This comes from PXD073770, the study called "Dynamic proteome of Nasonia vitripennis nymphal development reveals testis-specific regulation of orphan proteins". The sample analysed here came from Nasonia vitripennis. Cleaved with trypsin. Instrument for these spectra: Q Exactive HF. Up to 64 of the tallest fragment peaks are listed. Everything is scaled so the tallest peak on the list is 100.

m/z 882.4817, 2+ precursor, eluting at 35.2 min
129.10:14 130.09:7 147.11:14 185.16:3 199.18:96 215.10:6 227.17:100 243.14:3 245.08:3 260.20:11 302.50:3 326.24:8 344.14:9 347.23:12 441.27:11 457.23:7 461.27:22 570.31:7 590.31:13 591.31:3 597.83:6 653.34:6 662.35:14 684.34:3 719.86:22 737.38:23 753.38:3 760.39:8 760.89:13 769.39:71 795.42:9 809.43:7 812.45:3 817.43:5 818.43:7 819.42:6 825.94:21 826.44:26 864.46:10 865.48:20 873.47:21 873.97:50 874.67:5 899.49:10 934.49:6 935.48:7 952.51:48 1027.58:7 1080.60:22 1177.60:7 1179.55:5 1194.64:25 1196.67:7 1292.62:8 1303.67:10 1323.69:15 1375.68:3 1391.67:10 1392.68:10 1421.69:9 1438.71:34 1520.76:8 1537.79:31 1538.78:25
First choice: IIVDENKSKFENSLK
Probability: 0.99
Modifications: none
Formula: C78H130N20O26
Monoisotopic mass: 1762.9465 Da
Share of listed intensity explained: 87%
Taxon: Nasonia vitripennis
Precursor neutral mass: 1762.949 Da
Stretches of unproven order: none
Fragment ions: 129.10: y1-H2O, 130.09: y1-NH3, 147.11: y1, 199.18: a2, 215.10: internal VD, 227.17: b2, 243.14: internal NK, 245.08: internal DE, 260.20: y2, 326.24: b3, 344.14: internal VDE, 347.23: y3, 441.27: b4, 457.23: internal IVDE, 461.27: y4, 570.31: b5, 590.31: y5, 597.83: y10++, 653.34: y11-H2O++, 662.35: y11++, 719.86: y12++, 737.38: y6, 760.39: y13-H2O++, 760.89: y13-NH3++, 769.39: y13++, 795.42: b7-NH3, 809.43: b14++, 812.45: b7, 817.43: y14-NH3++, 825.94: y14++, 826.44: y14++ isotope, 865.48: y7, 873.47: parent-H2O++, 873.97: parent-NH3++, 899.49: b8, 934.49: y8-H2O, 935.48: y8-NH3, 952.51: y8, 1027.58: b9, 1080.60: y9, 1194.64: y10, 1323.69: y11, 1421.69: y12-NH3, 1438.71: y12, 1520.76: y13-NH3, 1537.79: y13